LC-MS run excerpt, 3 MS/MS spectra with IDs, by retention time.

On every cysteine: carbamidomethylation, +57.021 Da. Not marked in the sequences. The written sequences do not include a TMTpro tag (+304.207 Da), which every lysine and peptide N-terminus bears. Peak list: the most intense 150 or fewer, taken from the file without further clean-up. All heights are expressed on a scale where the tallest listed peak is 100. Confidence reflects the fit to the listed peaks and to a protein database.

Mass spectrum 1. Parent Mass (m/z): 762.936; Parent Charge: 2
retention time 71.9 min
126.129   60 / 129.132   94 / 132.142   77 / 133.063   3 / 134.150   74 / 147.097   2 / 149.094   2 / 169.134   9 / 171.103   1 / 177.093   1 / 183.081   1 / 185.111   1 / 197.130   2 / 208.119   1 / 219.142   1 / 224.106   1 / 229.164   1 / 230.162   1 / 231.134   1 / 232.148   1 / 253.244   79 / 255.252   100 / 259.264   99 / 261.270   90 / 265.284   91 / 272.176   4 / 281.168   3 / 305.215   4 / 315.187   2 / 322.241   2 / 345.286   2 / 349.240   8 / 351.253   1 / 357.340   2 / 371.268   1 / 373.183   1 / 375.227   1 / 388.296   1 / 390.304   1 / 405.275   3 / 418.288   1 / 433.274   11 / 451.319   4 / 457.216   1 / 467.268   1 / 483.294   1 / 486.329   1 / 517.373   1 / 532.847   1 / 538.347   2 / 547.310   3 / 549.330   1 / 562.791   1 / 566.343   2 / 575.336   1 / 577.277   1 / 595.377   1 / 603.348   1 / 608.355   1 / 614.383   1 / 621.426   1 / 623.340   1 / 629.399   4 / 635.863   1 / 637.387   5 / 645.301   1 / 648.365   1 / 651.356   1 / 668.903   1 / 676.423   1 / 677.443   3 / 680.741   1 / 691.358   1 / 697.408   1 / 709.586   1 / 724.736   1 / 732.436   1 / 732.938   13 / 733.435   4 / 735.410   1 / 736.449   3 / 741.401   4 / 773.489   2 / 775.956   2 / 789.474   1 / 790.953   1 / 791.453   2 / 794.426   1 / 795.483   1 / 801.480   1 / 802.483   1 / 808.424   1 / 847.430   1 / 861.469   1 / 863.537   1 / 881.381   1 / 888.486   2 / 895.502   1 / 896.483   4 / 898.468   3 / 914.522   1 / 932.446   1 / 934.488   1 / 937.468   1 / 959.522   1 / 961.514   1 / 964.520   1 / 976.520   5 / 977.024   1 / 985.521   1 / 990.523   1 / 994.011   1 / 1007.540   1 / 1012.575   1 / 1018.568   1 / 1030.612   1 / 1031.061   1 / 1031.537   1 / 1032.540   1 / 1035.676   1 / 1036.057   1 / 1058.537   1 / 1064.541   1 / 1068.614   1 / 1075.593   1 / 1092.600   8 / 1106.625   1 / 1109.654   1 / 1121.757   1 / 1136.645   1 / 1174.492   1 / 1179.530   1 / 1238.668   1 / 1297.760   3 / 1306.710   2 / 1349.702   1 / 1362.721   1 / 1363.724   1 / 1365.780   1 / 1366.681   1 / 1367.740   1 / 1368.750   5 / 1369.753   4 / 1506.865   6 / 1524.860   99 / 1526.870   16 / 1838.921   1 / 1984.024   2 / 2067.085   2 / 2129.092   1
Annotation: {"1524.86": "prec", "129.13": "tag reporter", "132.14": "tag reporter", "134.15": "tag reporter", "126.13": "tag reporter", "433.27": "b1", "1092.60": "y7", "637.39": "y3", "896.48": "y5", "451.32": "y1", "629.40": "b3", "305.22": "intact tag", "405.28": "a1", "736.45": "y4", "566.34": "y2", "888.49": "b5", "959.52": "b6", "1075.59": "y7-NH3"}
Possible sequences:
  QPVCVADK | high
Mods: only the fixed ones
Elemental formula: C54[13C]14H115N13[15N]4O19S
Precursor neutral mass: 1523.857 Da
Residues whose order the peaks leave open: P2-V3

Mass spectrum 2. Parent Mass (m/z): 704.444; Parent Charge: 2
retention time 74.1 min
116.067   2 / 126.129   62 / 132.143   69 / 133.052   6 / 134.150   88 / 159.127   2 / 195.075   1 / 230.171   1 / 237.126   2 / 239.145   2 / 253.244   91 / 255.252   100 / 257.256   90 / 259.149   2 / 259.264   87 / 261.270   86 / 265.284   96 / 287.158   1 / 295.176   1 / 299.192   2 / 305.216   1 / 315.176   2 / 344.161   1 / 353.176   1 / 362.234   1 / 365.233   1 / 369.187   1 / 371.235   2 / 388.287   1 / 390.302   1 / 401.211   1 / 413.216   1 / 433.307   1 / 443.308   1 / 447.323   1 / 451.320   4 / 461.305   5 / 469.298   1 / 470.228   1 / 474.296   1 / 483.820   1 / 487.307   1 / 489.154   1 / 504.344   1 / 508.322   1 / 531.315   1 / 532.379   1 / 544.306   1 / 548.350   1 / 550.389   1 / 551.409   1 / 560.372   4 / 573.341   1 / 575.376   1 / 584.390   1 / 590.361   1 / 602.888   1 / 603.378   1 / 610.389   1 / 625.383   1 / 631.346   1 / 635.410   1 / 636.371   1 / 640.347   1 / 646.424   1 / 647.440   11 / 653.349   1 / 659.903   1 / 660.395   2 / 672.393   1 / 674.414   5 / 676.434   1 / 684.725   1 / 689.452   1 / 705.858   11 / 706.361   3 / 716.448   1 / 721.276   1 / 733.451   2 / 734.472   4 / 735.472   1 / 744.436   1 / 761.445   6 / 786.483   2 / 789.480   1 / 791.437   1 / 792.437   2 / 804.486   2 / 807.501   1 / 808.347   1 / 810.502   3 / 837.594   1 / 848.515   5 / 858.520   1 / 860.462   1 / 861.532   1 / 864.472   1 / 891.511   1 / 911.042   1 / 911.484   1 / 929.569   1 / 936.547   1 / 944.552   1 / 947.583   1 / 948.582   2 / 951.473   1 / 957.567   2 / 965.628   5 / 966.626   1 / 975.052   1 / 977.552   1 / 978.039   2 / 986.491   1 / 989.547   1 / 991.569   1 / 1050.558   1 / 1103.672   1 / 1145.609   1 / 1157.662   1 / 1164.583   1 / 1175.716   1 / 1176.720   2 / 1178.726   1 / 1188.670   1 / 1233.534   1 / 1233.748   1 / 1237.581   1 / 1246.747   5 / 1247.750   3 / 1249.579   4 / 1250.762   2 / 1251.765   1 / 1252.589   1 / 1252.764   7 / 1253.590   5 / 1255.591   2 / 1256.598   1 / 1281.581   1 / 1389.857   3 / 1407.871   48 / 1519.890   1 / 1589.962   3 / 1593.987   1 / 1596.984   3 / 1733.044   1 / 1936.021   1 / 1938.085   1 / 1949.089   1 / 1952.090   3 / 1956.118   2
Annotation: {"134.15": "tag reporter", "132.14": "tag reporter", "126.13": "tag reporter", "1407.87": "prec", "647.44": "y3", "761.45": "b5", "461.31": "b2", "674.41": "b4", "848.52": "y5", "560.37": "b3", "451.32": "y1", "734.47": "y4", "957.57": "b7", "733.45": "a5", "362.23": "b1", "305.22": "intact tag", "433.31": "a2", "474.30": "y6²⁺", "646.42": "a4", "550.39": "y2", "735.47": "y4+i", "947.58": "y6", "532.38": "a3", "929.57": "y6-H2O"}
Possible sequences:
  GVVNSPVK | high
Mods: only the fixed ones
Elemental formula: C51[13C]14H112N12[15N]4O17
Precursor neutral mass: 1406.873 Da
Residues whose order the peaks leave open: none

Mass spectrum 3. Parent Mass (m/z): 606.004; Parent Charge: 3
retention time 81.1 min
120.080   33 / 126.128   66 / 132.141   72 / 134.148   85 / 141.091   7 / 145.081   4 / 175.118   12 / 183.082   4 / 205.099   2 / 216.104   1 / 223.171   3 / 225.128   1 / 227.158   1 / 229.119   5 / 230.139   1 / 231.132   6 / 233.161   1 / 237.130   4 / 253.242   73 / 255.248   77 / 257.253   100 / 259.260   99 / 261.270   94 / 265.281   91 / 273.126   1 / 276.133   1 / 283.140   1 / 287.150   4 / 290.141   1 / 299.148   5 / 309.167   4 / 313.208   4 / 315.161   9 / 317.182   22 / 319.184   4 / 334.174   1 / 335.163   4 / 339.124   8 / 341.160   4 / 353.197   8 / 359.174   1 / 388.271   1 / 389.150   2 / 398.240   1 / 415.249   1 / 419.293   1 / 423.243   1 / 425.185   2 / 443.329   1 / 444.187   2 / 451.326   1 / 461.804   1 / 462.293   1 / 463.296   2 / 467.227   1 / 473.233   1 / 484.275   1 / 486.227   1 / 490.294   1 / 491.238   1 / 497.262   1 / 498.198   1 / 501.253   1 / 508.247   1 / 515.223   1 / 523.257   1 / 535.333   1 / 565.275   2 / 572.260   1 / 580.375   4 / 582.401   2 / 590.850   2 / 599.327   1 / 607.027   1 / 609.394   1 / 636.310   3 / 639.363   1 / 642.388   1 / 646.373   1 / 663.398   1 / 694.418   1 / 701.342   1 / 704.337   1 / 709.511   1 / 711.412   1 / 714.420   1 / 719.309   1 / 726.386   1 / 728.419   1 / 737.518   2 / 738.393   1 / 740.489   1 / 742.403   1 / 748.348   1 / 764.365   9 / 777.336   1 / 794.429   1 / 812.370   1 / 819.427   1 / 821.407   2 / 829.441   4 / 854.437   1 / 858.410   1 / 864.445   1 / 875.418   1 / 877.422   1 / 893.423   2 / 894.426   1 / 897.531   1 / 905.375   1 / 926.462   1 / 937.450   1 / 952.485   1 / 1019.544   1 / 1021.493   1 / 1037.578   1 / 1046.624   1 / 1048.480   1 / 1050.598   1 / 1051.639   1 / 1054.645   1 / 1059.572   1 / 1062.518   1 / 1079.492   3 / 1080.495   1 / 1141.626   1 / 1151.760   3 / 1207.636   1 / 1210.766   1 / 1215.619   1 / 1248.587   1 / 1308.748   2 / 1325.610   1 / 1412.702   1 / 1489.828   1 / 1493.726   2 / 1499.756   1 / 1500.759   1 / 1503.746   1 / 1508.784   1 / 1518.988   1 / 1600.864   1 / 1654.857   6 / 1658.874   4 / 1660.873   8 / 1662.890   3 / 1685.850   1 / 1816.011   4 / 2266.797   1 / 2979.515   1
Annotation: {"134.15": "tag reporter", "132.14": "tag reporter", "126.13": "tag reporter", "120.08": "immonium F", "175.12": "y1", "764.37": "y7", "636.31": "y6", "1079.49": "y9", "1308.75": "b6", "893.42": "y8", "737.52": "b1", "565.28": "y5", "590.85": "b4²⁺", "709.51": "a1", "462.29": "b2²⁺", "508.25": "y4", "894.43": "y8+i", "1080.50": "y9+i", "646.37": "b6-NH3²⁺", "728.42": "b7²⁺", "283.14": "y5²⁺", "290.14": "y2"}
Possible sequences:
  KWEQAGFADR | high
Mods: only the fixed ones
Elemental formula: C70[13C]14H128N18[15N]4O22
Precursor neutral mass: 1814.990 Da
Residues whose order the peaks leave open: none

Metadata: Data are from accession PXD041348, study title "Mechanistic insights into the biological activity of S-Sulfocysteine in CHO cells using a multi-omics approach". organism=Cricetulus griseus. Experimental condition: run type: fraction series; strain: CHO-K1 GS; material: cells; extract: tryptic peptides, high pH reversed-phase fraction; fraction: fraction 3. Protease used: trypsin. The data come from timsTOF Pro.